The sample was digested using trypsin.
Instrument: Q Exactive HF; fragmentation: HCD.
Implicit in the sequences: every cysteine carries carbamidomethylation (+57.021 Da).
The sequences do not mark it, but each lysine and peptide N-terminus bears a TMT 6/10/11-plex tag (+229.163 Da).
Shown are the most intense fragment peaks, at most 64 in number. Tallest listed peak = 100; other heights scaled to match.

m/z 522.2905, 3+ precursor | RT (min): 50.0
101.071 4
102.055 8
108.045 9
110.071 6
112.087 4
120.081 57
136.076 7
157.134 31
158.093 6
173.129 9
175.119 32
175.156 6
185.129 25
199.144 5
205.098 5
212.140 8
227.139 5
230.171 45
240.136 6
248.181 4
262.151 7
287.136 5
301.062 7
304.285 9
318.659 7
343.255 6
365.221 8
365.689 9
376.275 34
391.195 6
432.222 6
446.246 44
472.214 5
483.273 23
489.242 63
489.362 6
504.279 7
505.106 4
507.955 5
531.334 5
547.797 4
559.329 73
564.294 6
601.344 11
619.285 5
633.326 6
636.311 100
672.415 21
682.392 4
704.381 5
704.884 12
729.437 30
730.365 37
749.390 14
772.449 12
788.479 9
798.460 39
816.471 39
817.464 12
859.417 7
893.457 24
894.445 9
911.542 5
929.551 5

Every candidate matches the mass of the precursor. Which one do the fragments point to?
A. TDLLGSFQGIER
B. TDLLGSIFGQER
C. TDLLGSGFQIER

Answer: B
How many b and y ions does each candidate match? 8 for A, 13 for B and 8 for C.

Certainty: 0.99
Peak assignments: y1 = 175.119, y3 = 432.222, y4 = 489.242, y5 = 636.311, y5²⁺ = 318.659, y6 = 749.390, y8 = 893.457, b2 = 446.246, b3 = 559.329, b4 = 672.415, b5 = 729.437, b6 = 816.471, b7 = 929.551, y1-NH3 = 158.093, y2-NH3 = 287.136, y4-NH3 = 472.214, y5-NH3 = 619.285, b6-H2O = 798.460, b7-H2O = 911.542, a3 = 531.334, int FG = 205.098, imm(Q) = 101.071, imm(E) = 102.055, imm(R-NH3) = 112.087, imm(F) = 120.081, tag ion = 230.171